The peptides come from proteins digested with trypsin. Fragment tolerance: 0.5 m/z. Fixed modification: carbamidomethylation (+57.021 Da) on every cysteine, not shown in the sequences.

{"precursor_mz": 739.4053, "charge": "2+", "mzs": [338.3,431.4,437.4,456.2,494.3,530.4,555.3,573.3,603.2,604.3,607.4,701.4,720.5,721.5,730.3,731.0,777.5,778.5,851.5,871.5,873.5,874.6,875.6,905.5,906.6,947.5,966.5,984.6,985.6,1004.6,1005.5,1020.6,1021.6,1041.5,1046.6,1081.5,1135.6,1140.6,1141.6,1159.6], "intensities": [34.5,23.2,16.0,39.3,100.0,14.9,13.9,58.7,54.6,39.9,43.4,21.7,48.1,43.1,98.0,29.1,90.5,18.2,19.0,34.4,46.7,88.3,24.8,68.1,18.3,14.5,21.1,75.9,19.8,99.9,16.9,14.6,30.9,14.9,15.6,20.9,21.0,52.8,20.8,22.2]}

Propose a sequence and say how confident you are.
DSATVVQGILGVYR 99%

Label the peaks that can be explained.
- y2, 338.3
- y3, 437.4
- b5-H2O, 456.2
- y4, 494.3
- b6-H2O, 555.3
- b6, 573.3
- y11++, 603.2
- y5, 607.4
- b7, 701.4
- y6, 720.5
- parent-H2O++, 730.3
- y7, 777.5
- y7 M+1, 778.5
- b9, 871.5
- y8, 905.5
- y8 M+1, 906.6
- b10-H2O, 966.5
- b10, 984.6
- b10 M+1, 985.6
- y9, 1004.6
- y9 M+1, 1005.5
- b11, 1041.5
- b12, 1140.6
- b12 M+1, 1141.6

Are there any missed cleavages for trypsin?
No, none.

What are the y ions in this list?
y2, y3, y4, y5, y6, y7, y8, y9 and y11.

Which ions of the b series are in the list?
b6, b7, b9, b10, b11 and b12.

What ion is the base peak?
m/z 494.3 represents y4, namely the last 4 residues (GVYR), charge 1+.